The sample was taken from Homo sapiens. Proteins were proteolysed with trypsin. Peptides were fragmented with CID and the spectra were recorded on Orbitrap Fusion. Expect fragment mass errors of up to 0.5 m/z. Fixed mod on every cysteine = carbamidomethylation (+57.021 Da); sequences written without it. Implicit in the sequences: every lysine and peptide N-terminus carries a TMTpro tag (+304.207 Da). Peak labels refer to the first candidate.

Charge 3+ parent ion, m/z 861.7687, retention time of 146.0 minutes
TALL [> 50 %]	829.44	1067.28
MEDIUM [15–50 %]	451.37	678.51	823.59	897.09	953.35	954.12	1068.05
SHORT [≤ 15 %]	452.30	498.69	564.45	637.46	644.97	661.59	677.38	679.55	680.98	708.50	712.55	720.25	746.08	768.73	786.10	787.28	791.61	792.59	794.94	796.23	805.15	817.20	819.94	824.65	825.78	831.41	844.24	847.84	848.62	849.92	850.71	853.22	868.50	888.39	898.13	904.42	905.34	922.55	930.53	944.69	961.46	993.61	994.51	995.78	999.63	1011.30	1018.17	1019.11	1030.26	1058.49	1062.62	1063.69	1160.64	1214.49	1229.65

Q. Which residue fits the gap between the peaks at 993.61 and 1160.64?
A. The separation is 167.03, consistent with serine (S) with phosphorylation at residue mass 167.00.

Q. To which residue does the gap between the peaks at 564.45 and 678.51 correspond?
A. Subtraction gives 114.06, which matches the residue mass of asparagine (N) (114.04).

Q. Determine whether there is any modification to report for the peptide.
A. Yes. Mods: phosphorylation on S8.

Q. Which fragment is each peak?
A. {"451.37": "y1 +K", "564.45": "y2 +L", "678.51": "y3 +N", "848.62": "y5 +GI", "995.78": "y6 +F", "712.55": "y10^2+", "796.23": "y11^2+ +S[Phospho]", "954.12": "y14^2+ +NMA", "677.38": "b4", "922.55": "b6 +NM", "993.61": "b7 +A", "1160.64": "b8 +S[Phospho]", "794.94": "b12^2+", "953.35": "b15^2+ +FGI", "1067.28": "b17^2+ +NL", "644.97": "b10-H3PO4^2+", "1018.17": "b17-H3PO4^2+", "897.09": "y13^2+ or b14^2+", "1062.62": "b8-H3PO4 or y17-H3PO4^2+", "829.44": "p-H3PO4^3+", "452.30": "y1 isotope", "679.55": "y3 isotope", "994.51": "b7 isotope"}

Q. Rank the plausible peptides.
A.
1) GPAFNMAS[Phospho]PESDFGINLK (0.95)

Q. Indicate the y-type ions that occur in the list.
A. y1, y2, y3, y5, y6, y10, y11 and y14.